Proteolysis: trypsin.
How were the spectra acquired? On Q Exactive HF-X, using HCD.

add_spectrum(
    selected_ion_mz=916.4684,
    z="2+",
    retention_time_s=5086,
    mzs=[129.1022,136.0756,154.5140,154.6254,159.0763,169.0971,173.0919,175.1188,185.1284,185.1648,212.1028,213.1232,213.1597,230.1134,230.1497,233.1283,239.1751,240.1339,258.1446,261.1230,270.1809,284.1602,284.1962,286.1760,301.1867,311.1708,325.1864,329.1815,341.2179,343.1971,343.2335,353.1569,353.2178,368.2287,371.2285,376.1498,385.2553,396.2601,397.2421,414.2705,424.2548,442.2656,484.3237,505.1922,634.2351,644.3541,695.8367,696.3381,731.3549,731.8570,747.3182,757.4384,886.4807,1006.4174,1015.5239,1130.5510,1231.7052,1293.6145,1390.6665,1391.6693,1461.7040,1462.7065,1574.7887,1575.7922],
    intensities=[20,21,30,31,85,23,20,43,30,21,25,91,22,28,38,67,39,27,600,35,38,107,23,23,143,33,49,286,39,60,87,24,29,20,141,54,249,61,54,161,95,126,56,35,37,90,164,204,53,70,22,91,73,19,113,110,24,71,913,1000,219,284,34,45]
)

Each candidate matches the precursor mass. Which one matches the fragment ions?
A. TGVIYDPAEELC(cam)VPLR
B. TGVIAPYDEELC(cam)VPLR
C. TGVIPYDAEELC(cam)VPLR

The answer is TGVIAPYDEELC(cam)VPLR, option B. Matched b and y ions stand at 13 for A, 18 for B and 13 for C.

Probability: 0.99
Marked peaks: y1 (175.1188), y3 (385.2553), y4 (484.3237), y5 (644.3541), y6 (757.4384), y7 (886.4807), y8 (1015.5239), y9 (1130.5510), y10 (1293.6145), y11 (1390.6665), y11(2+) (695.8367), y12 (1461.7040), y12(2+) (731.3549), y13 (1574.7887), b2 (159.0763), b3 (258.1446), b4 (371.2285), b5 (442.2656), y3-NH3 (368.2287), b3-H2O (240.1339), b4-H2O (353.2178), b5-H2O (424.2548), a3 (230.1497), a4 (343.2335), a5 (414.2705), internal-AP (169.0971), internal-IA (185.1284), internal-VI-CO (185.1648), internal-VI (213.1597), internal-PY-CO (233.1283), internal-PY (261.1230), internal-GVI (270.1809), internal-VIA (284.1962), internal-GVIA (341.2179), internal-PYD (376.1498), internal-PYDE (505.1922), internal-PYDEE (634.2351), internal-PYDEEL (747.3182), Y immonium (136.0756), y11(2+) iso1 (696.3381), y12(2+) iso1 (731.8570), y11 iso1 (1391.6693), y12 iso1 (1462.7065), y13 iso1 (1575.7922)